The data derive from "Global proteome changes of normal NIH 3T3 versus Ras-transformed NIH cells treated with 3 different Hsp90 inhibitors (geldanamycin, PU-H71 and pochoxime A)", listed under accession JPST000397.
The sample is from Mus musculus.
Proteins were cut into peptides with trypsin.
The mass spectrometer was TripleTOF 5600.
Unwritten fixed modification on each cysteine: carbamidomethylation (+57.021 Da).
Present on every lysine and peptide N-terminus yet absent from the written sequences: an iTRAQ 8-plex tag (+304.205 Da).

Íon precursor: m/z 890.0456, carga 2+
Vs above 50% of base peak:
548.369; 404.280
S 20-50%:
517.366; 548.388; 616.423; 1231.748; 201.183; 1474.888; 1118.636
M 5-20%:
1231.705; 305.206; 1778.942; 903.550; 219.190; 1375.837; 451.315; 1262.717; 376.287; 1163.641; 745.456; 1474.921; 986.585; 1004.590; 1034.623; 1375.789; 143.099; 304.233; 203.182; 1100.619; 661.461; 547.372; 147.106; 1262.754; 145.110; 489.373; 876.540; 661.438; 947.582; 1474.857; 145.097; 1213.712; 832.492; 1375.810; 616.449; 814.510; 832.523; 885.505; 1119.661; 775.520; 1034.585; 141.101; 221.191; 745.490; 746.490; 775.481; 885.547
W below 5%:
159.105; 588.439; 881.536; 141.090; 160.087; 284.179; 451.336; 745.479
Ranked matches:
* VIVESATNIPK: 0.99
Modifications: only the fixed ones | Chemical formula: C66[13C]14H139N19[15N]2O23 | Theoretical neutral mass: 1778.0763 Da | Cleavages seen: 10 of 10 | Protein match: Myoferlin (Myof, Q69ZN7) | Protein positions: 4-14
Peak annotations:
y1 451.315
y2 548.369
y3 661.461
y5 876.540
y6 947.582
y7 1034.623
y8 1163.641
y9 1262.717
y10 1375.810
b1 404.280
b2 517.366
b3 616.423
b4 745.479
b5 832.523
b6 903.550
b7 1004.590
b8 1118.636
b9 1231.705
b5-H2O 814.510
b6-H2O 885.547
b7-H2O 986.585
b8-H2O 1100.619
b9-H2O 1213.712
a1 376.287
a2 489.373
a3 588.439
prec-NH3++ 881.536